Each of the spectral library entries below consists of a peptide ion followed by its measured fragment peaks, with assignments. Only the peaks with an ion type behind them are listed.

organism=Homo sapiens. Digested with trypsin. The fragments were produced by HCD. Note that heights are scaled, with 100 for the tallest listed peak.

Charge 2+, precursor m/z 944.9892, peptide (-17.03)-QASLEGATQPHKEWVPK
129.104: 11 y1-H2O
147.115: 6 y1
226.158: 17 y2-H2O
244.169: 100 y2
343.237: 4 y3
355.202: 17 a4
363.219: 3 int(PHK)
365.185: 3 b4-H2O
383.198: 14 b4
512.240: 9 b5
529.320: 5 y4
569.263: 17 b6
640.304: 4 b7
741.358: 3 b8
777.415: 30 int(PHKEWV)
1020.570: 22 y8
1231.643: 5 b12
1249.691: 4 y10
1360.678: 4 b13
1377.768: 4 y12
1546.741: 5 b14
1645.842: 31 b15
Chance of being right: 99%

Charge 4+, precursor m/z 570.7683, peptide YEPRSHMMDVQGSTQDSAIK
101.072: 29 Q immonium
104.054: 16 M immonium
129.103: 37 y1-H2O
130.087: 35 y1-NH3
136.076: 74 Y immonium
147.113: 58 y1
260.198: 19 y2
265.119: 69 a2
293.114: 37 b2
385.683: 13 b6++
418.268: 23 y4
451.206: 16 b7++
516.726: 10 b8++
533.297: 36 y5
574.239: 100 b9++
623.774: 31 b10++
644.328: 19 y6-NH3
661.355: 28 y6
762.404: 20 y7
770.358: 18 b6
906.455: 13 y9
Chance of being right: 99%